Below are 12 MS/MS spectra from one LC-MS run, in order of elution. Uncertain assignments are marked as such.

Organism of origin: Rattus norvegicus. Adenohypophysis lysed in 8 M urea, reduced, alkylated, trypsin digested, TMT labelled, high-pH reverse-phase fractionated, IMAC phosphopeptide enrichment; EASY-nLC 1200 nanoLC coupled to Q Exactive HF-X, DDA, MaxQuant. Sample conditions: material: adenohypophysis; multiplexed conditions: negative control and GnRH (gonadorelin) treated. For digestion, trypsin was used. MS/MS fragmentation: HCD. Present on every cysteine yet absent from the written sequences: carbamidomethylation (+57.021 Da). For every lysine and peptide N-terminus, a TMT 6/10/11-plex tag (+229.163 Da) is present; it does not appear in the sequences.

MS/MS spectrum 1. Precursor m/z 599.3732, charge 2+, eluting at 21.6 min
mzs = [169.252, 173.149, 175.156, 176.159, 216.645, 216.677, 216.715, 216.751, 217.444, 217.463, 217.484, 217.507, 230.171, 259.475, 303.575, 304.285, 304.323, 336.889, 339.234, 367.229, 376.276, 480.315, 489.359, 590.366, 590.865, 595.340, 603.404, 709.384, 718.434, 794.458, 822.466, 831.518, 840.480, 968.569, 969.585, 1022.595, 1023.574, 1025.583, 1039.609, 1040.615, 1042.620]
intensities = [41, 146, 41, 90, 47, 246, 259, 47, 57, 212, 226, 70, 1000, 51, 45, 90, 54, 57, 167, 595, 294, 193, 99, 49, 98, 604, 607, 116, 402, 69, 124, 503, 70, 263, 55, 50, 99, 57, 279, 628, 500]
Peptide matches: {"HLN[Deamidated]GGIK": "high, 98%"}
Chemical formula: C48[13C]8H94N12[15N]2O14; Theoretical neutral mass: 1196.7283 Da; Precursor error: +3.0 ppm; Share of listed intensity explained: 56%; Measured neutral mass: 1196.732 Da
Matched peaks: intact tag at 230.171; y4 at 603.404; b3 at 595.340; b1 at 367.229; y6 at 831.518; y5 at 718.434; y1 at 376.276; b2 at 480.315; a1 at 339.234; b6 at 822.466; b5 at 709.384; y2 at 489.359; prec-NH3++ at 590.865; prec-H2O++ at 590.366

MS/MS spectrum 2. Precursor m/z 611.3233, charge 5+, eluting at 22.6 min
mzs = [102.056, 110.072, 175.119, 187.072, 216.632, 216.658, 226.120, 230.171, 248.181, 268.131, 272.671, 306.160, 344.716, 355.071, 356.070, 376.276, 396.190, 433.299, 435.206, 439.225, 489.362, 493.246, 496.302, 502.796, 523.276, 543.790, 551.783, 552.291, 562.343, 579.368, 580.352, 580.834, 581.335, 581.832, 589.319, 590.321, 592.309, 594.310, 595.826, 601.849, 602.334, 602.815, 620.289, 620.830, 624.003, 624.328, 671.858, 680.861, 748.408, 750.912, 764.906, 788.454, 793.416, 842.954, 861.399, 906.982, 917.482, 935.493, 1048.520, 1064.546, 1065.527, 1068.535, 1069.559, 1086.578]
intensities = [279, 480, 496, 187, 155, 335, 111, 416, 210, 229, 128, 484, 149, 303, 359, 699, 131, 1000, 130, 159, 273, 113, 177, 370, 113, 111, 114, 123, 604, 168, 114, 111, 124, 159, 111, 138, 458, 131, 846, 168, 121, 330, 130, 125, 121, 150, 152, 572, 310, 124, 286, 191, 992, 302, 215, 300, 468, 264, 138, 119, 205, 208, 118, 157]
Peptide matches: no reliable match
Measured neutral mass: 3051.580 Da

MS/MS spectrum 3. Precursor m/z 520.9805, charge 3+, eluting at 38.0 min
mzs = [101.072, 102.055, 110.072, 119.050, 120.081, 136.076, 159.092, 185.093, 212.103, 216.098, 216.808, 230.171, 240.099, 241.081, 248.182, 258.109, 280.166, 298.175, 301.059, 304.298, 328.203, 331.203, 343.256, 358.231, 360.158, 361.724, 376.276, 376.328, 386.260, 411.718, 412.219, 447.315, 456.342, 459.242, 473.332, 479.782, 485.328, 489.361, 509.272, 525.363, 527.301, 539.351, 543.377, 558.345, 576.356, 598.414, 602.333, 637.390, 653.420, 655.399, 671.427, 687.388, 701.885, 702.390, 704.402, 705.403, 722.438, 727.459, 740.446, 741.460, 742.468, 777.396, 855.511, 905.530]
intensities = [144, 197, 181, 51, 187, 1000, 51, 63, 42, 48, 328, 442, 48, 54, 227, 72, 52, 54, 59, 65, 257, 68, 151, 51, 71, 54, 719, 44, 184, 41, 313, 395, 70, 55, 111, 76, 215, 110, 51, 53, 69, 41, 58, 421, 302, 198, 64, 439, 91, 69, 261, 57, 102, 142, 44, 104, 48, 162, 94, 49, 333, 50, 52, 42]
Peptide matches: {"LAALEQEEAK selected as M+1": "fairly high, 90%"}
Chemical formula: C63[13C]8H120N14[15N]2O22; Theoretical neutral mass: 1558.8972 Da; Share of listed intensity explained: 37%; Measured neutral mass: 1559.920 Da (M+1 peak)
Matched peaks: y1 at 376.276; intact tag at 230.171; y3-H2O at 558.345; y2 at 447.315; y3 at 576.356; b3 at 485.328; b4 at 598.414; immonium E at 102.055; b5 at 727.459; b1 at 343.256; immonium Q at 101.072; y4 at 705.403; y4-H2O at 687.388; y3-NH3++ at 280.166; b6 at 855.511

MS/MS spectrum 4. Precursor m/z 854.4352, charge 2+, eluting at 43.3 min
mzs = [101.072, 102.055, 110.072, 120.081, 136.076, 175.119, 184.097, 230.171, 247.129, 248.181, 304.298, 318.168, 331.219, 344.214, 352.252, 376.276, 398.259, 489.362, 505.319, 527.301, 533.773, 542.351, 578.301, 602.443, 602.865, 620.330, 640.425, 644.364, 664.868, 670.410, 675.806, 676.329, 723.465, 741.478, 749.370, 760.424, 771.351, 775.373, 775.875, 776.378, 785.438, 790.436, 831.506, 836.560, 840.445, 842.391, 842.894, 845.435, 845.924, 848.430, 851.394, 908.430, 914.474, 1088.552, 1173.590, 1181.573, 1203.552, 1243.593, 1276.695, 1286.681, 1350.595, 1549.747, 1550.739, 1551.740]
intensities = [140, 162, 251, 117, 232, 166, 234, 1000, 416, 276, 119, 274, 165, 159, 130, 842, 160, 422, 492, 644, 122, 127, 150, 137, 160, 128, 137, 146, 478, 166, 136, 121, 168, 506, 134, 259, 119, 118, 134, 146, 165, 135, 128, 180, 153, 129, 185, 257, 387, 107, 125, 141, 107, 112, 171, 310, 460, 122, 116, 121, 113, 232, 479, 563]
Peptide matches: {"NFEEVAFDEK, carrying a sodium ion in place of a proton (+21.982 Da) at an undetermined site": "fairly high, 90%"}
Measured neutral mass: 1706.856 Da
Matched peaks: intact tag at 230.171; y1 at 376.276; y2 at 505.319; b8 at 1203.552; prec-NH3++ at 845.924; prec-H2O++ at 845.435; immonium E at 102.055; b1 at 344.214; b4 at 749.370; b3 at 620.330; immonium F at 120.081; y7 at 1088.552; b5 at 848.430

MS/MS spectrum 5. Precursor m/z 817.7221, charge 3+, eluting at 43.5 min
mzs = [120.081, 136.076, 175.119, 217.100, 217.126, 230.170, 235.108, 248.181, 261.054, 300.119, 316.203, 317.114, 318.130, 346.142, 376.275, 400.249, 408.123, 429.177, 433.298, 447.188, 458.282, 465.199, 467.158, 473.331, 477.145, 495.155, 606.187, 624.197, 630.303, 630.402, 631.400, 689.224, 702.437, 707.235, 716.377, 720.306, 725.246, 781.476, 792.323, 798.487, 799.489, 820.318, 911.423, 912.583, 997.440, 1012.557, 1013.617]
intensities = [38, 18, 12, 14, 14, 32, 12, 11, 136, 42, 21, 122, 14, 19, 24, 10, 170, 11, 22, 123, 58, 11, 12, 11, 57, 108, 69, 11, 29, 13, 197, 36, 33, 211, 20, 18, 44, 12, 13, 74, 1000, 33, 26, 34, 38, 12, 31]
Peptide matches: {"LDPQTLDTEQQWDTPCPR with a sodium ion in place of a proton (+21.982 Da); the site is not settled": "low, 40%"}
Measured neutral mass: 2450.144 Da
Matched peaks: b2 at 458.282; y16++ at 997.440; intact tag at 230.170; y5 at 630.303; y11++ at 720.306; y1 at 175.119; b7 at 1012.557

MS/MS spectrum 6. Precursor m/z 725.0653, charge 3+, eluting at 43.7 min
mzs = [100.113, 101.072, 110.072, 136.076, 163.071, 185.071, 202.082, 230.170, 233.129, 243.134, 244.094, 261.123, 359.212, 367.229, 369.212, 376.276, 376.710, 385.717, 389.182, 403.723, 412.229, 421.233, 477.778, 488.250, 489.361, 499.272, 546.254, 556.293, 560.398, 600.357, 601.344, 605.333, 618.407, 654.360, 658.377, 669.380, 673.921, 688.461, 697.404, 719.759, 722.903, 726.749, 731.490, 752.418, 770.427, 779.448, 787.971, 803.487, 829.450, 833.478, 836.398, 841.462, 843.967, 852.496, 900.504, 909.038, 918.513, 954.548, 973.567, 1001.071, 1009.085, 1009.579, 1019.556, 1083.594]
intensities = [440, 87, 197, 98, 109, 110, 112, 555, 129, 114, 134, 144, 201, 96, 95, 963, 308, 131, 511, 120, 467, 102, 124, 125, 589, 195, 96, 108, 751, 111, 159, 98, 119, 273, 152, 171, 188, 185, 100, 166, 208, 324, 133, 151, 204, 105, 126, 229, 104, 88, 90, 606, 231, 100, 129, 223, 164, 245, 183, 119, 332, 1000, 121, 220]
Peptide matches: {"GPDGLTALEATDN[Deamidated]QAIK": "fairly high, 95%"}
Chemical formula: C88[13C]8H159N21[15N]2O33; Theoretical neutral mass: 2172.1680 Da; Precursor error: +2.8 ppm; Share of listed intensity explained: 40%; Measured neutral mass: 2172.174 Da
Matched peaks: y1 at 376.276; y3 at 560.398; b7 at 841.462; y2 at 489.361; intact tag at 230.170; b8 at 954.548; y5 at 803.487; b9 at 1083.594; b6 at 770.427; b3 at 499.272; y4 at 688.461; b5 at 669.380; y6 at 918.513; b6-H2O at 752.418; y6-H2O at 900.504; y7 at 1019.556; b4 at 556.293; y14-NH3++ at 829.450; immonium Q at 101.072

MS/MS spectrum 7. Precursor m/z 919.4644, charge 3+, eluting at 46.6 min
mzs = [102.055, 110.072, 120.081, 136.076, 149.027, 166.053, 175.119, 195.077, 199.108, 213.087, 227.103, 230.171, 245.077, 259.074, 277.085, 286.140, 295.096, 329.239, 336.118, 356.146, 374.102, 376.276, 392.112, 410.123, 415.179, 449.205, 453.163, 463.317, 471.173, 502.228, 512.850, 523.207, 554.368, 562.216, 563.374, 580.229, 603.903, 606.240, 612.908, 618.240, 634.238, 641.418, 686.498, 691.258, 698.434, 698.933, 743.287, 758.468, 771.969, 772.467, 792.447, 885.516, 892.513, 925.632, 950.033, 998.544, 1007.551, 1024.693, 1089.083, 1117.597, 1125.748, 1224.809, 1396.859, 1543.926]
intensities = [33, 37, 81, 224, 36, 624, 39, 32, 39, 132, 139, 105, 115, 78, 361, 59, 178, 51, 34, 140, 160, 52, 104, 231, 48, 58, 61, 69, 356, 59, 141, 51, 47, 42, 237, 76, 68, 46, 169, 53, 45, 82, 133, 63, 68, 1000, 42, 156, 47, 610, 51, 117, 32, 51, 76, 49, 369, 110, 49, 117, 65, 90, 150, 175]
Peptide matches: {"VKPAAVTVGDFPEEDYGLDEM[Oxidation]": "high, 99%"}
Chemical formula: C117[13C]8H192N24[15N]2O41S; Theoretical neutral mass: 2755.3668 Da; Precursor error: +1.7 ppm; Share of listed intensity explained: 86%; Measured neutral mass: 2755.371 Da
Matched peaks: b10++ at 698.933; y1 at 166.053; b11++ at 772.467; b15++ at 1007.551; y2-H2O at 277.085; internal-PEED at 471.173; b7++ at 563.374; y3 at 410.123; immonium Y at 136.076; y2 at 295.096; b11 at 1543.926; b8++ at 612.908; b10 at 1396.859; b6++ at 512.850; internal-PEE at 356.146; internal-PE at 227.103; b2 at 686.498; b13++ at 885.516; b17++ at 1117.597; internal-ED at 245.077; b6 at 1024.693; intact tag at 230.171; y3-H2O at 392.112; b8 at 1224.809; b9++ at 641.418; immonium F at 120.081; b14++ at 950.033; y5 at 580.229; b5++ at 463.317; b8-H2O++ at 603.903; b7 at 1125.748; internal-PEEDYG at 691.258; internal-GLD at 286.140; internal-DYGL at 449.205; b5 at 925.632; b1 at 329.239; y4 at 523.207; b16++ at 1089.083; b15-H2O++ at 998.544; internal-GLDE at 415.179; b7-H2O++ at 554.368; internal-PEEDY at 634.238; y6 at 743.287; y5-H2O at 562.216; internal-PE-CO at 199.108; internal-DYG at 336.118; immonium E at 102.055

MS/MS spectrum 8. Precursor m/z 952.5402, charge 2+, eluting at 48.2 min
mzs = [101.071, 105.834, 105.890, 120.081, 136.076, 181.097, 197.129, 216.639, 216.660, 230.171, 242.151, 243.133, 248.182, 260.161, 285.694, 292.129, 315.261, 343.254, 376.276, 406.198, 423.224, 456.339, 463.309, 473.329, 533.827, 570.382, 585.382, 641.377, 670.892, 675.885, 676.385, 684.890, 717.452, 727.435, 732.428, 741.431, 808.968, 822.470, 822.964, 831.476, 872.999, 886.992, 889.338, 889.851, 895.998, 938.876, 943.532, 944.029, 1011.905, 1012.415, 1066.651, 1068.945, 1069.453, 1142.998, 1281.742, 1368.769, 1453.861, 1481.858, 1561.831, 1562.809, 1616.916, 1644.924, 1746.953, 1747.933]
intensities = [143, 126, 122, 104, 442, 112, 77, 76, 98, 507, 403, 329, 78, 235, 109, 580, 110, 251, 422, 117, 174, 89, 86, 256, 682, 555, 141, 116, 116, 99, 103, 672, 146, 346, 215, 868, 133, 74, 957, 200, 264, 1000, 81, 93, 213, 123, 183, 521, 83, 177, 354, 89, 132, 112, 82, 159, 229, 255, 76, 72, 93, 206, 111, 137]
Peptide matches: {"LLERPLDSQSIYQL": "high, 99%"}
Chemical formula: C83[13C]4H143N20[15N]O26; Theoretical neutral mass: 1903.0618 Da; Precursor error: +2.1 ppm; Share of listed intensity explained: 68%; Measured neutral mass: 1903.066 Da
Matched peaks: b13++ at 886.992; b12++ at 822.964; b11++ at 741.431; b7++ at 533.827; b10++ at 684.890; internal-YQ at 292.129; prec-NH3++ at 944.029; intact tag at 230.171; immonium Y at 136.076; y2-H2O at 242.151; b7 at 1066.651; y2-NH3 at 243.133; b11 at 1481.858; b1 at 343.254; y2 at 260.161; a11 at 1453.861; b11-H2O++ at 732.428; b12 at 1644.924; prec-H2O++ at 943.532; y3 at 423.224; b10 at 1368.769; immonium Q at 101.071; b3 at 585.382; y3-NH3 at 406.198; b9++ at 641.377; a1 at 315.261; b10-H2O++ M+1 at 676.385; b10-H2O++ at 675.885; a12 at 1616.916; b2 at 456.339; b9 at 1281.742; y13 at 1561.831

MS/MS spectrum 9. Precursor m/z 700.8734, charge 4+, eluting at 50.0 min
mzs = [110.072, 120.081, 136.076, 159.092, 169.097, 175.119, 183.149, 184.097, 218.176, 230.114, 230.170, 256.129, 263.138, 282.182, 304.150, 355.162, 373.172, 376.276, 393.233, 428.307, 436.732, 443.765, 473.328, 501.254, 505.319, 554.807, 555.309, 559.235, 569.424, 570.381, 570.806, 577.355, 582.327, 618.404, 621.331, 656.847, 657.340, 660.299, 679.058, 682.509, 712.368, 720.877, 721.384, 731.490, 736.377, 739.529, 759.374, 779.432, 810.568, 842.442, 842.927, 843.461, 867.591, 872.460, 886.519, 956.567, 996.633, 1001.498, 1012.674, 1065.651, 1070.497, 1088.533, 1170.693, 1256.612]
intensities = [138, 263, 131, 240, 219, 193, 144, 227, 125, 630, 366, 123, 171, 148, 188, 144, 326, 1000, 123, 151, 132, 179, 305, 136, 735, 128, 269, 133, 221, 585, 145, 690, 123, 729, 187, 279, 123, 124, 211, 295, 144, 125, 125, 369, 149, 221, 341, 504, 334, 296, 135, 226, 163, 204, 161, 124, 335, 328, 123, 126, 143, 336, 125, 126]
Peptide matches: {"YIAW[Oxidation]PLQGWQATFGGGDHPPK": "medium, 75%"}
Measured neutral mass: 2799.464 Da
Matched peaks: y1 at 376.276; b3 at 577.355; y3 at 570.381; b4 at 779.432; intact tag at 230.170; y2 at 473.328; y11++ at 656.847; immonium F at 120.081; immonium W at 159.092; y10++ at 621.331; y9++ at 570.806; y12-NH3++ at 712.368; immonium H at 110.072; immonium Y at 136.076; y12++ at 720.877; y12++ M+1 at 721.384; b1 at 393.233

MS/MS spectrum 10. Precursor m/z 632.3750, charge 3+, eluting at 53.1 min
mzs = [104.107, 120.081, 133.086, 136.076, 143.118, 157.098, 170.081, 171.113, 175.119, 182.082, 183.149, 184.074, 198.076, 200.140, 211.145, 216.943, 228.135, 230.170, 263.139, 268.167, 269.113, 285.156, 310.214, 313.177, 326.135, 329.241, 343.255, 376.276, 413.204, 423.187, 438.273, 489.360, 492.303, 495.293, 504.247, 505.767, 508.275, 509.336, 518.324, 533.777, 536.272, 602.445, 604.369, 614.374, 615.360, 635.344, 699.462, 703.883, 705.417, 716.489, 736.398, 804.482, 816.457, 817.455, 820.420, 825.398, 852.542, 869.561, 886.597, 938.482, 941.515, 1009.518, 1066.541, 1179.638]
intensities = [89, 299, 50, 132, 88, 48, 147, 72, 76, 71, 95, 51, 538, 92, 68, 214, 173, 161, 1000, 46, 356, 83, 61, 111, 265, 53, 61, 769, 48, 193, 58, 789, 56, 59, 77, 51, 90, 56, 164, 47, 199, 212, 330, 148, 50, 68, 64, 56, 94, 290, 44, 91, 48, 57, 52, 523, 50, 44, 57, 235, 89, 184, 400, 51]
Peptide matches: {"VYW[Dioxidation]DLAGLNLIK": "fairly high, 90%"}
Chemical formula: C84[13C]8H145N17[15N]2O23; Theoretical neutral mass: 1894.0970 Da; Precursor error: +3.3 ppm; Share of listed intensity explained: 39%; Measured neutral mass: 1894.103 Da
Matched peaks: y2 at 489.360; y1 at 376.276; b4 at 825.398; b7 at 1066.541; y4 at 716.489; b5 at 938.482; y3 at 602.445; b6 at 1009.518; intact tag at 230.170; immonium Y at 136.076; internal-GLN at 285.156; y4-NH3 at 699.462; y6 at 886.597; b2 at 492.303; b1 at 329.241; y6-NH3 at 869.561

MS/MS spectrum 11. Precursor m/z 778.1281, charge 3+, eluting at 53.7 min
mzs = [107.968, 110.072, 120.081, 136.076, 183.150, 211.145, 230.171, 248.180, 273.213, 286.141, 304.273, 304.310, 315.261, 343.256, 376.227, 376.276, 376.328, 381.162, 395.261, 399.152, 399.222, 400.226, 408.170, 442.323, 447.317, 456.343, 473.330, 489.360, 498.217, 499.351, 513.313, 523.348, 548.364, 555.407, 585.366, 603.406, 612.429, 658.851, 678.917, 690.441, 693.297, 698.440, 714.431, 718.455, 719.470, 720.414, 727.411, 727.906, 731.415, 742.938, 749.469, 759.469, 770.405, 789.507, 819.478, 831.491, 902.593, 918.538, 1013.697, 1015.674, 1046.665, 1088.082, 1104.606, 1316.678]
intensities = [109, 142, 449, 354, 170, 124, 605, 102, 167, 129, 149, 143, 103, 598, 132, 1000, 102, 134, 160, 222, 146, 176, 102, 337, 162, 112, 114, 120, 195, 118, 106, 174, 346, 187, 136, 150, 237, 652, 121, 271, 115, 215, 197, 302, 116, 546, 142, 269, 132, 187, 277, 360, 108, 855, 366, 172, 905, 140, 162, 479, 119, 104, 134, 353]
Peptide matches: {"LVLYAILPN[Deamidated]GEVVGDTAK selected as M+1": "fairly high, 90%"}
Chemical formula: C102[13C]8H181N21[15N]2O31; Theoretical neutral mass: 2330.3503 Da; Share of listed intensity explained: 57%; Measured neutral mass: 2331.362 Da (M+1 peak)
Matched peaks: y1 at 376.276; b6 at 902.593; b5 at 789.507; y11++ at 658.851; intact tag at 230.171; b1 at 343.256; y5 at 720.414; b7 at 1015.674; y6 at 819.478; immonium Y at 136.076; y11 at 1316.678; y3 at 548.364; b2 at 442.323; internal-PN[Deamidated]GE at 399.152; internal-PN[Deamidated]GEV at 498.217; b3 at 555.407; internal-LP-CO at 183.150; y2 at 447.317; y7 at 918.538; y9 at 1104.606; internal-GEV at 286.141; internal-LP at 211.145; a1 at 315.261

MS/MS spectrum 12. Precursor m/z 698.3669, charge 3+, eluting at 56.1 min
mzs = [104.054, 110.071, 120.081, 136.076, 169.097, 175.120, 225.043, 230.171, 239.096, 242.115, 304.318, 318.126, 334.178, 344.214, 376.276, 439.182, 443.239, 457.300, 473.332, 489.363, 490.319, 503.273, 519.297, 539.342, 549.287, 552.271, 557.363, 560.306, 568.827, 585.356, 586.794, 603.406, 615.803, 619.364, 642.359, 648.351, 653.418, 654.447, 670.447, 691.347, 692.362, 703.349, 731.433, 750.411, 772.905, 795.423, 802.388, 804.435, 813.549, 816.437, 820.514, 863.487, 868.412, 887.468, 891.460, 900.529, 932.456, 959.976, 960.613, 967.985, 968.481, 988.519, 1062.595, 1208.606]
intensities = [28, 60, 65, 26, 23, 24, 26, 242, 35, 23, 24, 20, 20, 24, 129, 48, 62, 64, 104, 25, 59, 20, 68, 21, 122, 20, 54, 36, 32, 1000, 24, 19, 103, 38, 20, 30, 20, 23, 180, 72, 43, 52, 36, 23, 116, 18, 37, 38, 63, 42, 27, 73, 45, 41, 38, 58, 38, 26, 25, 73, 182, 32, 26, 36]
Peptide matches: {"GFDVFNALDLMENK, carrying a sodium ion in place of a proton (+21.982 Da) at an undetermined site": "fairly high, 90%"}
Measured neutral mass: 2092.079 Da
Matched peaks: intact tag at 230.171; y1 at 376.276; b3 at 549.287; y11++ at 772.905; y5 at 863.487; immonium F at 120.081; y2 at 490.319; prec-H2O+++ at 692.362; y3 at 619.364; b6-H2O at 891.460; b4 at 648.351; immonium M at 104.054; y4 at 750.411; b5 at 795.423